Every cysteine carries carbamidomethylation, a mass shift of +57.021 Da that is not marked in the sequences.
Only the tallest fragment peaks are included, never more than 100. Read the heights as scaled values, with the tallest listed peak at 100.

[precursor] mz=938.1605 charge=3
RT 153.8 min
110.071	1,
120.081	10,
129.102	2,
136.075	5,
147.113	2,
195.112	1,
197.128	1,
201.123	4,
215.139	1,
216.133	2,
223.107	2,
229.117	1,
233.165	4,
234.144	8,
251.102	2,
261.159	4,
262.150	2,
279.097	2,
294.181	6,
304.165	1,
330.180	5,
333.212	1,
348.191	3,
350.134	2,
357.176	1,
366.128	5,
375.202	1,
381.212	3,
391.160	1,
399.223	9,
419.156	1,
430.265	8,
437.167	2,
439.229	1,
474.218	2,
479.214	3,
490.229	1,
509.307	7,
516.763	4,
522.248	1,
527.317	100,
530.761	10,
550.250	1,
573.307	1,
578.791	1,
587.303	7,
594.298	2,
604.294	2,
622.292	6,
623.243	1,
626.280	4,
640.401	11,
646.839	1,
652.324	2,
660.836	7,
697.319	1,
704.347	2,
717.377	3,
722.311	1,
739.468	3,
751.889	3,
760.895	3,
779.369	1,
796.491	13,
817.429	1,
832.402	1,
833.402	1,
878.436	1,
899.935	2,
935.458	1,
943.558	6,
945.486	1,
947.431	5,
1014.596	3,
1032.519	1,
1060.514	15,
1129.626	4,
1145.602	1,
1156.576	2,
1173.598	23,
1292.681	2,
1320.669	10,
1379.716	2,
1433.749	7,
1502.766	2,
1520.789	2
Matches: {"DLQAGHPNNIIFLSYDAFGVIPPVSK": "99%"}
Modifications: none; Formula: C131H198N32O37; Theoretical neutral mass: 2811.4596 Da; Error: +0.0 ppm; Explained intensity: 90%; Cleavages seen: 20 of 25; Order taken from the database: D1-L2, A4-H6, P7-N9
What each peak is:
ion	m/z
Imm-H	110.071
Imm-F	120.081
y1-H2O	129.102
Imm-Y	136.075
y1	147.113
int(PP)	195.112
int(PV)	197.128
a2	201.123
y2-H2O	216.133
int(SY-CO)	223.107
b2	229.117
int(IF-CO)	233.165
y2	234.144
int(SY)	251.102
int(IF)	261.159
int(YD)	279.097
int(PPV)	294.181
int(FGV)	304.165
int(FLS-H2O)	330.180
y3	333.212
int(FLS)	348.191
int(YDA)	350.134
b3	357.176
int(SYD)	366.128
int(AFGV)	375.202
int(PPVS)	381.212
int(DAFG)	391.160
y4	430.265
int(SYDA)	437.167
int(PNNI)	439.229
b9(2+)	474.218
int(LSYD)	479.214
y5-H2O	509.307
b10-NH3(2+)	522.248
y5	527.317
b10(2+)	530.761
b11-NH3(2+)	578.791
b11(2+)	587.303
a6	594.298
b6	622.292
y6	640.401
b12-NH3(2+)	652.324
b12(2+)	660.836
b13(2+)	717.377
y7	739.468
b14-H2O(2+)	751.889
b14(2+)	760.895
y8	796.491
b16(2+)	899.935
b17(2+)	935.458
y9	943.558
b9	947.431
y10	1014.596
a10	1032.519
b10	1060.514
y11	1129.626
a11	1145.602
b11-NH3	1156.576
b11	1173.598
y12	1292.681
b12	1320.669
y13	1379.716
b13	1433.749
b14-H2O	1502.766
b14	1520.789

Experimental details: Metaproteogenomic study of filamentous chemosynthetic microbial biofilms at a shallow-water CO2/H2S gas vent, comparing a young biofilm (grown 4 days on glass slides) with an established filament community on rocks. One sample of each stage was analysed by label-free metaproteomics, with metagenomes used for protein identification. The sample: organism: microbial mat metagenome (Epsilon- and Gammaproteobacteria); material: filamentous microbial biofilm; setting: shallow-water marine gas vent, about 3 m depth; extract: total protein, Laemmli buffer and urea, in-gel trypsin digest; method: label-free nanoLC-MS/MS, C18, Q Exactive HF, data-dependent acquisition. Cleavage enzyme: trypsin.